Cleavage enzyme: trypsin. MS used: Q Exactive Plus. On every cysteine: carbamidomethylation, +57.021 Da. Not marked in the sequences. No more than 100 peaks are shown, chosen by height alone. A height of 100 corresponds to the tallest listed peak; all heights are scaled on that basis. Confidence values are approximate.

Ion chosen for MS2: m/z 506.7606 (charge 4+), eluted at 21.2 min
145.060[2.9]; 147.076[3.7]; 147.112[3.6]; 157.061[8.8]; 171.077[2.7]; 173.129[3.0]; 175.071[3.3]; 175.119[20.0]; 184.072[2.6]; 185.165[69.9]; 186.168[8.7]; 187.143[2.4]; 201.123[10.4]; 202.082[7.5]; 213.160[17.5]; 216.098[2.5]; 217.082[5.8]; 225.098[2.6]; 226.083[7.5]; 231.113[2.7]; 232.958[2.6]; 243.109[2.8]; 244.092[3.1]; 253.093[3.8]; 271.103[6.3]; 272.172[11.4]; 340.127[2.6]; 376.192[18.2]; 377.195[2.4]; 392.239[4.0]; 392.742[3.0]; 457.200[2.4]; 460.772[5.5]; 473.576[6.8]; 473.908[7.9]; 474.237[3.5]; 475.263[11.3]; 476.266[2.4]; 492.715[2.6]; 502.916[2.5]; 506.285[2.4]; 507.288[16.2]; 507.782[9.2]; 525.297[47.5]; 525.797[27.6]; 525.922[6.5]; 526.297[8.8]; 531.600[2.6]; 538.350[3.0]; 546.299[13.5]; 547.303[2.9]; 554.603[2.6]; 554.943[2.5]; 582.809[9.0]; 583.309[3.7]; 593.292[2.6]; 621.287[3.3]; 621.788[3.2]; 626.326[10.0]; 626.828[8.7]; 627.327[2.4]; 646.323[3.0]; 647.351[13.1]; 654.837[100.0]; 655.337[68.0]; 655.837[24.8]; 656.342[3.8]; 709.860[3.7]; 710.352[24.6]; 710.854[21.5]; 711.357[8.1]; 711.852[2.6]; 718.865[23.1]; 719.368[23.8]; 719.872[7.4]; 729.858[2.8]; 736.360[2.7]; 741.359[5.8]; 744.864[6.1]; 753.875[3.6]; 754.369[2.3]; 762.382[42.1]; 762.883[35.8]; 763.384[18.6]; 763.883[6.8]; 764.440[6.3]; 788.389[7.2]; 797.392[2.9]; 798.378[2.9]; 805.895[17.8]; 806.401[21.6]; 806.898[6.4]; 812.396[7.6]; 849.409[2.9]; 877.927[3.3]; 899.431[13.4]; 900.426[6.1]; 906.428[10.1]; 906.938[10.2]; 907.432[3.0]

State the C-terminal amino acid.
It is arginine (R).

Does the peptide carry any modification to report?
No reportable modification.

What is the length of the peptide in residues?
19 residues long.

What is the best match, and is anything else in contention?
VIGGSSSQGSDERPEIHLR
Confidence in the match: firm, 99%

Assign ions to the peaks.
y11(2+) 654.837, a2 185.165, y11(2+) iso1 655.337, y8(2+) 525.297, y13(2+) 762.382, y13(2+) iso1 762.883, y8(2+) iso1 525.797, y11(2+) iso2 655.837, y12-NH3(2+) 710.352, y12(2+) iso1 719.368, y12(2+) 718.865, y14(2+) iso1 806.401, y12-NH3(2+) iso1 710.854, y1 175.119, y13(2+) iso2 763.384, y14(2+) 805.895, b2 213.160, y17(2+) 906.428, y10(2+) 626.326, y9(2+) 582.809, y8(2+) iso2 526.297, internal SS-H2O 157.061, y10(2+) iso1 626.828, a2 iso1 186.168, y12-NH3(2+) iso2 711.357, internal GGS 202.082, y12(2+) iso2 719.872, y13(2+) iso3 763.883, y14(2+) iso2 806.898, y6 764.440, y7(2+) 460.772, y11(2+) iso3 656.342, y9(2+) iso1 583.309, y12-H2O(2+) 709.860, internal SS-CO 147.076, y13-NH3(2+) 753.875, internal SS 175.071, y16(2+) 877.927, y11-NH3(2+) 646.323, y4 538.350, internal GS 145.060, y15(2+) 849.409, y14-NH3(2+) 797.392, internal GGS-H2O 184.072, internal SQ 216.098, y10(2+) iso2 627.327

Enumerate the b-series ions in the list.
b2.

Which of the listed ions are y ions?
y1, y4, y6, y7, y8, y9, y10, y11, y12, y13, y14, y15, y16 and y17.

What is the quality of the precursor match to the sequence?
The error is +2.5 ppm relative to the theoretical m/z of 506.7593.

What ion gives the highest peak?
The annotation at m/z 654.837 is y11(2+), which stands for the last 11 residues (GSDERPEIHLR), charge 2+.